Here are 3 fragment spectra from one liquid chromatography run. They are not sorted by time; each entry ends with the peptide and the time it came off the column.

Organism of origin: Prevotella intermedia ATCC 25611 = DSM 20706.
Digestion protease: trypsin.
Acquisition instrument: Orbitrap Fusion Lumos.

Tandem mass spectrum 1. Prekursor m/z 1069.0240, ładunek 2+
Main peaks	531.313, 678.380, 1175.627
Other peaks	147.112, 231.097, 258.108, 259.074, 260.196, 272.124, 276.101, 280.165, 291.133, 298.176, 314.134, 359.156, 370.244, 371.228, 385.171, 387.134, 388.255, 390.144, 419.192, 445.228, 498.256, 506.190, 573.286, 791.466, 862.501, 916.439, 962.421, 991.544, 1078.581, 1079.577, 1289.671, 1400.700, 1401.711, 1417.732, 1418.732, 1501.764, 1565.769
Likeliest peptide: LTTEQM[Oxidation]QNPSEAIFE[Methyl]QIK
P(correct): 90%
Other possibilities: none
Annotated peaks:
y1: 147.112
int TE: 231.097
int EQ: 258.108
y2: 260.196
int E[Methyl]Q: 272.124
int QM[Oxidation]: 276.101
int FE[Methyl]: 291.133
b3-H2O: 298.176
int PSE: 314.134
int TEQ: 359.156
y3-H2O: 370.244
y3-NH3: 371.228
int PSEA: 385.171
y3: 388.255
int M[Oxidation]QN: 390.144
int FE[Methyl]Q: 419.192
b4: 445.228
int PSEAI: 498.256
int TEQM[Oxidation]: 506.190
y4: 531.313
b5: 573.286
y5: 678.380
y6: 791.466
y7: 862.501
b8: 962.421
y8: 991.544
y9: 1078.581
y10: 1175.627
y11: 1289.671
y12-NH3: 1400.700
y12-NH3 iso1: 1401.711
y12: 1417.732
y12 iso1: 1418.732
Recorded at 44.1 min

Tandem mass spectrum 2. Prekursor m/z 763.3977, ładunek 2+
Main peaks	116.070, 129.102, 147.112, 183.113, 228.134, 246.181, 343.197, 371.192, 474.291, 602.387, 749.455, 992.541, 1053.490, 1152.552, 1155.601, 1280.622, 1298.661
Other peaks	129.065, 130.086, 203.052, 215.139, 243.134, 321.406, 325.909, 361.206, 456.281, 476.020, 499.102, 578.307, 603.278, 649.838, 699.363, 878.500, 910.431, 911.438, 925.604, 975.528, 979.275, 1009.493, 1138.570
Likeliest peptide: GAVE[Methyl]YNEFKLDVK
P(correct): 90%
Other possibilities: none
Annotated peaks:
b2: 129.065
y1-H2O: 129.102
y1-NH3: 130.086
y1: 147.112
int VE[Methyl]-CO: 215.139
b3: 228.134
int VE[Methyl]: 243.134
y2: 246.181
y3-H2O: 343.197
y3: 361.206
b4: 371.192
y4-H2O: 456.281
y4: 474.291
y9(2+): 578.307
y5: 602.387
y10(2+): 649.838
y11(2+): 699.363
y6: 749.455
y7: 878.500
y8: 992.541
y9-NH3: 1138.570
y9: 1155.601
b11: 1280.622
y10: 1298.661
Recorded at 36.9 min

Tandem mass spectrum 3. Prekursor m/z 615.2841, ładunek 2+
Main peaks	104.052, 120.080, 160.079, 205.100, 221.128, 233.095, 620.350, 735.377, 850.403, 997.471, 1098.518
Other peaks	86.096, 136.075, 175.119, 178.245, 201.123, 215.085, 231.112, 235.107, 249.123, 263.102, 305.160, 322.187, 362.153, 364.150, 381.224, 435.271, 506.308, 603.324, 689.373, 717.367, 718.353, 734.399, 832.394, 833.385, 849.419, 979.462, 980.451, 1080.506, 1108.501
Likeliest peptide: MTFDN[Deamidated]NALFR
P(correct): 98%
Other possibilities: none
Annotated peaks:
immonium L/I: 86.096
immonium M: 104.052
immonium F: 120.080
y1: 175.119
a2: 205.100
b2-H2O: 215.085
int TF-CO: 221.128
int TF-H2O: 231.112
b2: 233.095
int FD-CO: 235.107
int TF: 249.123
int FD: 263.102
y2-NH3: 305.160
y2: 322.187
b3-H2O: 362.153
int TFD: 364.150
y3: 435.271
y4: 506.308
y5-NH3: 603.324
y5: 620.350
y6-NH3: 718.353
y6: 735.377
y7-H2O: 832.394
y7: 850.403
y8-H2O: 979.462
y8-NH3: 980.451
y8: 997.471
y9-H2O: 1080.506
y9: 1098.518
Recorded at 43.8 min